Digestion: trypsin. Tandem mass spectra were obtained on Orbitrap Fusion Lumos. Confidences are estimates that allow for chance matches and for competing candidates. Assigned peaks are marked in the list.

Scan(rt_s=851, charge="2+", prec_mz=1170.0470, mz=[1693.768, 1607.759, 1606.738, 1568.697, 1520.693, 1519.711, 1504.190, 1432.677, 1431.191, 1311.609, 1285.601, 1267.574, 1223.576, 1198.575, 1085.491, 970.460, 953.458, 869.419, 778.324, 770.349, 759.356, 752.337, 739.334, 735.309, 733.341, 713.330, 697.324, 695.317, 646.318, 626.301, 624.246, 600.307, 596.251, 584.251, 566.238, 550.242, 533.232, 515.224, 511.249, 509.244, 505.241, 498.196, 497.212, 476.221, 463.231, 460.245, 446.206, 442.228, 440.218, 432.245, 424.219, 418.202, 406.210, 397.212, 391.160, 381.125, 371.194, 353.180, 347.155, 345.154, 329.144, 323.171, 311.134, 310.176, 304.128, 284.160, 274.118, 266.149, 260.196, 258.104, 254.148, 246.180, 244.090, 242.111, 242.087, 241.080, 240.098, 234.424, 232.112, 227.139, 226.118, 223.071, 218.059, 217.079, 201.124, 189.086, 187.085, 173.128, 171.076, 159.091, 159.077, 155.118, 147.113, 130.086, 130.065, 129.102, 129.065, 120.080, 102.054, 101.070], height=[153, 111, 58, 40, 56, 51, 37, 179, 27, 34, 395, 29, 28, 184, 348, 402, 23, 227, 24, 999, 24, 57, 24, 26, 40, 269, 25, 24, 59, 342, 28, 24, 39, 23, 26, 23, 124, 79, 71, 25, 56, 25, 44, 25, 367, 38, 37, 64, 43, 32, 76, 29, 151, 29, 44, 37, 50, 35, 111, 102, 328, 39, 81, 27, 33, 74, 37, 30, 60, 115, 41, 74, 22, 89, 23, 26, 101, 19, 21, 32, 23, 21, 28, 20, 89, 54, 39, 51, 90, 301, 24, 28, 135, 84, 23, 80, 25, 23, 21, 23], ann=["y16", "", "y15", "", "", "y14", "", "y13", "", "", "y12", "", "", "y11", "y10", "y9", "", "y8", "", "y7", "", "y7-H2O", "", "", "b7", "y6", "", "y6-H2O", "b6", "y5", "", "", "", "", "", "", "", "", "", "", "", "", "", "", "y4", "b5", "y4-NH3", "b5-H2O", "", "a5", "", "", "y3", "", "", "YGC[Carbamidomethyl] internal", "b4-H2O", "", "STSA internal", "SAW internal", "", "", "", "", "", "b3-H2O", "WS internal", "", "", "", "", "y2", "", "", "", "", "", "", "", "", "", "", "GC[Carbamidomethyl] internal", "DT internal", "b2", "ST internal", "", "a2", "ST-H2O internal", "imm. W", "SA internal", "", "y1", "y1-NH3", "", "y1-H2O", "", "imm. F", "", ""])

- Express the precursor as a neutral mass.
  The m/z less the proton mass (1.00728), all multiplied by 2, is 2338.079 Da.

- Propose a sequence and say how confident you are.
  ISTSAWSSSFSLDTVGSYGC[Carbamidomethyl]VK 0.99

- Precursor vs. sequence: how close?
  Since the calculated m/z is 1170.0466, the error works out to +0.3 ppm.